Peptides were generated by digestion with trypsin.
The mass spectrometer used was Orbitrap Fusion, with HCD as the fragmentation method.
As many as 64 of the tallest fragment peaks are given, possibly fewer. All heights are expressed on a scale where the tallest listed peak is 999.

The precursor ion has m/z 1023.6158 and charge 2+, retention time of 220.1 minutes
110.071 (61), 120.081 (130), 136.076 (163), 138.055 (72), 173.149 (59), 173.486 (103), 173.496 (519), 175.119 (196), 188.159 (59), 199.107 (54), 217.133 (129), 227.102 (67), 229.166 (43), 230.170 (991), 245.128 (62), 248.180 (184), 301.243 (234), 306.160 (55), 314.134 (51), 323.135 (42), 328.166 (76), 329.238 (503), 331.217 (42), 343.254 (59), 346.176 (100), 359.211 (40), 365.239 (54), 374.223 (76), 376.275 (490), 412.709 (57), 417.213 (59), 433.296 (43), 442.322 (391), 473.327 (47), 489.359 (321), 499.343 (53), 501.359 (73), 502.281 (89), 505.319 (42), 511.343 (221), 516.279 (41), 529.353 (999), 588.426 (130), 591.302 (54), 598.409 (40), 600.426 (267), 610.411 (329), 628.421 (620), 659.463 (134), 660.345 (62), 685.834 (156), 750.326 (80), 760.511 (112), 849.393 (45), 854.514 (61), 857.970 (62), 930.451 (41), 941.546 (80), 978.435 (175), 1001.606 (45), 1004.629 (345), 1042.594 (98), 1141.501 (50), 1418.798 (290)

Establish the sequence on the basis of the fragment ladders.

The precursor at m/z 1023.6158 with charge 2+ has a neutral mass of 2045.217 Da.

Beginning at water plus a proton (19.018), read the y ions from the C-terminus:
y1 376.275: +357.257 = K(+229.16)
y2 489.359: +113.084 = L/I
y3 588.426: +99.067 = V
y4 659.463: +71.037 = A
y5 760.511: +101.048 = T
y7 1004.629: +244.118 = a mass that would fit F + P, or L/I + M
y 1418.798: +414.169 = an unresolved gap
Delta (MH+ - last y): 627.43 = an unresolved gap

Here is the b series, read from the N-terminus and starting from a proton (1.007):
b1 329.238: +328.231 = V with the terminal +229.16
b2 442.322: +113.084 = L/I
b3 529.353: +87.031 = S
b4 628.421: +99.068 = V
b6 854.514: +226.093 = a mass that would fit E + P
b7 941.546: +87.032 = S
b8 1042.594: +101.048 = T

These singly charged ions give only part of the sequence: (tmt)-VLSV[gap 226.093]ST[gap 244.118]TAVLK(tmt). L = Leu or Ile.

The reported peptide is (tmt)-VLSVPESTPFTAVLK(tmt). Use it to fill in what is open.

PE accounts for the 226.093 gap (calc. 226.095).
PF accounts for the 244.118 gap (calc. 244.121).
The peptide's calculated mass is 2045.218 Da.

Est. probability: 0.99
Peak labels: 529.353 [b3], 230.170 [cleaved tag], 628.421 [b4], 329.238 [b1], 376.275 [y1], 442.322 [b2], 1004.629 [y7], 610.411 [b4-H2O], 489.359 [y2], 1418.798 [y11], 600.426 [a4], 301.243 [a1], 511.343 [b3-H2O], 659.463 [y4], 588.426 [y3], 120.081 [imm(F)], 217.133 [PF-CO internal], 760.511 [y5], 346.176 [TPF internal], 1042.594 [b8], 941.546 [b7], 328.166 [TPF-H2O internal], 501.359 [a3], 227.102 [PE internal], 245.128 [PF internal], 854.514 [b6], 417.213 [PFTA internal], 199.107 [TP internal], 314.134 [PES internal], 516.279 [PFTAV internal]